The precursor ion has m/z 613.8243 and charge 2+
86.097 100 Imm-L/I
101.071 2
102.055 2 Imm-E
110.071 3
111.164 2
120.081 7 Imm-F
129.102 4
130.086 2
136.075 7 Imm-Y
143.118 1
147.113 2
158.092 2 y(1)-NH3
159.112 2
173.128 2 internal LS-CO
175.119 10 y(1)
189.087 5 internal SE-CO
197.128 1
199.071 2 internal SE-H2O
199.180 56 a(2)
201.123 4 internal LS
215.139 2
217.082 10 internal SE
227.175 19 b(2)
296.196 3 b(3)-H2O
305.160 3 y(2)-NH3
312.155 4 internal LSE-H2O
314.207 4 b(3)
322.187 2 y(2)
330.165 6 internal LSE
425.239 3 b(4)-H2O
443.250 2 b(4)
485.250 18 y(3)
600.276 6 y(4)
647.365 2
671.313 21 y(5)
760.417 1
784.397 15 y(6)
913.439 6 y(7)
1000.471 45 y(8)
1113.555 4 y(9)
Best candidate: LLSEIADYFR 99%
Mods: none
Molecular formula: C57H87N13O17
Mass error: -0.2 ppm
Matched intensity: 94%
Protein's organism: Thermoclostridium stercorarium
Precursor neutral mass: 1225.634 Da
Residues the ladder does not order: none

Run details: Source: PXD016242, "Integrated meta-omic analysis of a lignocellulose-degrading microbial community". Conditions of this sample: organism: SEM1b microbial consortium (Ruminiclostridium thermocellum, Coprothermobacter proteolyticus, Methanothermobacter thermautotrophicus and others); material: cells from culture; medium: spruce cellulose medium; time: 18 h. Digestion was done with trypsin. Run on Q Exactive, fragmented with HCD.